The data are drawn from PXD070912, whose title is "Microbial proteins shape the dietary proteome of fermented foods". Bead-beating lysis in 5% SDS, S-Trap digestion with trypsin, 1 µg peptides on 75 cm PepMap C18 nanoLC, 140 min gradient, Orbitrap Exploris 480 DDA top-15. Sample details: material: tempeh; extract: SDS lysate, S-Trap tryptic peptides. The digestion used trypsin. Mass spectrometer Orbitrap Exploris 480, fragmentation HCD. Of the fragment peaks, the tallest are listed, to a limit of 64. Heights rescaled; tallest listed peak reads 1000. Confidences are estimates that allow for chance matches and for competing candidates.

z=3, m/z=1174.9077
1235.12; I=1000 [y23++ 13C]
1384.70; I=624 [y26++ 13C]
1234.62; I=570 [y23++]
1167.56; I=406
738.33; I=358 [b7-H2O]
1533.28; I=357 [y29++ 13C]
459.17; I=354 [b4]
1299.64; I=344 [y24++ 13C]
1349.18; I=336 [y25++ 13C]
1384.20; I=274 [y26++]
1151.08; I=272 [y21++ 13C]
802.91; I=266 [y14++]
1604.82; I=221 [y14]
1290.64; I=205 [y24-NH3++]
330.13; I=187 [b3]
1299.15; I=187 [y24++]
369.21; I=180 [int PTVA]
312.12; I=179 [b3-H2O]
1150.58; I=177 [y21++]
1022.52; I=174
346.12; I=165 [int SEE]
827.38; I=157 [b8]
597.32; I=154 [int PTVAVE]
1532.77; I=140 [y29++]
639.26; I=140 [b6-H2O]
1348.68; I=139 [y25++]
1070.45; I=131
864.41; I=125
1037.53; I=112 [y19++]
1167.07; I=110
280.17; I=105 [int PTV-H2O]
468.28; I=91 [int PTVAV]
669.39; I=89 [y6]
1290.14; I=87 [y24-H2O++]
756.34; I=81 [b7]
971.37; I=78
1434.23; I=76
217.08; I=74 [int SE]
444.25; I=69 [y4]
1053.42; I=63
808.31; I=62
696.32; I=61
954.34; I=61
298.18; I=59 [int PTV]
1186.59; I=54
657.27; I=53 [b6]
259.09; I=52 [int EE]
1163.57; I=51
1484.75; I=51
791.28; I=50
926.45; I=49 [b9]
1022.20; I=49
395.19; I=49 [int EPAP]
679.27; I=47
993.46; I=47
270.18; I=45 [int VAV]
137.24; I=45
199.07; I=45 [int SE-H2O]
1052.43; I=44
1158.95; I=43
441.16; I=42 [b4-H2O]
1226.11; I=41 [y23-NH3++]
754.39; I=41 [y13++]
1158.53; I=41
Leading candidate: [+42.0106]-ASEEPTVAVEPAPEPATAEPPPEEKEEPKPEAK (prob. 0.90)
Theoretical neutral mass: 3521.6937 Da; Share of listed intensity explained: 81%; Cleavages seen: 13 of 32; Precursor neutral mass: 3521.701 Da; Order taken from the database: A1-E3, P5-T6, P11-A12, P13-E14, P15-E19, P21-E27, P28-K29, P30-K33